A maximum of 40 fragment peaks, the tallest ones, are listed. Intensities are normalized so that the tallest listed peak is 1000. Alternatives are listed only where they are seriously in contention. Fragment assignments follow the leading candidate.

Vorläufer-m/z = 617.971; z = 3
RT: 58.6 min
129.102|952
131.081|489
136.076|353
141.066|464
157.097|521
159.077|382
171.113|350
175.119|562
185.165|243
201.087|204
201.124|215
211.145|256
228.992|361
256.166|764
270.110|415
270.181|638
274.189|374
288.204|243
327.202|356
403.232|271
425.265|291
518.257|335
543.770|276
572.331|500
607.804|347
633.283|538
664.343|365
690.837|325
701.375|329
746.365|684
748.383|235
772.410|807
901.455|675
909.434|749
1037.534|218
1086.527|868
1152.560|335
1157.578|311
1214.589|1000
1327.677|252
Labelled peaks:
- a2, 131.081
- immonium Y, 136.076
- b2-H2O, 141.066
- b2, 159.077
- y1, 175.119
- b3-H2O, 270.110
- y2, 274.189
- y3, 403.232
- y4, 518.257
- y5, 633.283
- y11++, 690.837
- y6, 746.365
- y7, 909.434
- y8, 1037.534
- y9, 1152.560
Top hit: GTEALDLDKYLDDEVR
Certainty: very strong
Modified residues: none; Elemental formula: C79H126N20O31; Explained intensity: 36%; Cleavages seen: 11 of 15
Further peaks fit a co-eluting peptide: VGVLGVIGAGQEAEFHIR/3 at m/z 618.01, with b2 157.097, b3 256.166, y2 288.204, y3 425.265, y4 572.331, y5 701.375, y6 772.410, y7 901.455, y9 1086.527, y10 1157.578, y11 1214.589, y12 1327.677

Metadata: Recorded for this sample: organism: Metallosphaera javensis; material: whole cells; treatment: none (host monoculture). Proteolysis: trypsin. These are HCD spectra acquired on Orbitrap Exploris 480.